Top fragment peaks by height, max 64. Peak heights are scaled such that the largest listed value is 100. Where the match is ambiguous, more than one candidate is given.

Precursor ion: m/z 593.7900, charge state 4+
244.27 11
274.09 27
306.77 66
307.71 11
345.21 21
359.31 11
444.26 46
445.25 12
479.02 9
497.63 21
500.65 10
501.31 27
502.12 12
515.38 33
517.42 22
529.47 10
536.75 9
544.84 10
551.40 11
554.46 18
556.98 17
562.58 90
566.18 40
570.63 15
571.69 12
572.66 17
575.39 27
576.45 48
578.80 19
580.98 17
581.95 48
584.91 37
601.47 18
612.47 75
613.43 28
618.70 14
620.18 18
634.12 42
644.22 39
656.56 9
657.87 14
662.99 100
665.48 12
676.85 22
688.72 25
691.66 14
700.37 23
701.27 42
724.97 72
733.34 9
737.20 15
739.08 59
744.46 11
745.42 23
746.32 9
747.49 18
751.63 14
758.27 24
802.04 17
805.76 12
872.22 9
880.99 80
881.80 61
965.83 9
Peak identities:
* 345.21 = y3 +AVR
* 444.26 = y4 +V
* 515.38 = y5 +A
* 612.47 = y6 +P
* 306.77 = y6(2+)
* 662.99 = y19(3+)
* 739.08 = y21(3+) +DI
* 578.80 = b12(2+)
* 880.99 = b17(2+)
* 274.09 = y2 or b3
* 445.25 = y4 13C
* 613.43 = y6 13C
Peptide: TGDISGCKGAHEKTDEMPAVAVR
How sure: 99%
Formula: C97H162N30O35S2 | Monoisotopic mass: 2371.1260 Da | Cleavages seen: 7 of 22 | Residues the ladder does not order: T1-G2, D3-I4, S5-E12, K13-M17, A21-R23

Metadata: This one is from Grouper iridovirus. Conditions of this sample: strain: grouper kidney (GK) cell line; material: culture supernatant (secretome); treatment: Grouper iridovirus infection; dose: MOI 0.1; time: 24 hours post infection; extract: 0.1 µm filtered, 3 kDa concentrated supernatant proteins. Peptides were produced with trypsin as the protease. Note that the data were acquired on LTQ Orbitrap Velos with CID fragmentation. Expect fragment mass errors of up to 0.5 m/z.